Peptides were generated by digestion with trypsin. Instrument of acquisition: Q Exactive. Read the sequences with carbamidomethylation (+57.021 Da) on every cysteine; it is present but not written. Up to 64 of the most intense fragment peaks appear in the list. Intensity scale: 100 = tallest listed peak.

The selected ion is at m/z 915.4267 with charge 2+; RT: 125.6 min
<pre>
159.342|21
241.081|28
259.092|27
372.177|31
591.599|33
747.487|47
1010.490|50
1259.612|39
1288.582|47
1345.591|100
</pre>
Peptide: EELIGDYSATTAEGFAR (very likely)
Mods: none | Bonds covered: 5 of 16 | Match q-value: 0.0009 | Precursor neutral mass: 1828.839 Da
Identified fragments:
<pre>
159.342|21 (?)
241.081|28 (b2-H2O)
259.092|27 (b2)
372.177|31 (b3)
591.599|33 (?)
747.487|47 (?)
1010.490|50 (y10)
1259.612|39 (?)
1288.582|47 (y12)
1345.591|100 (y13)
</pre>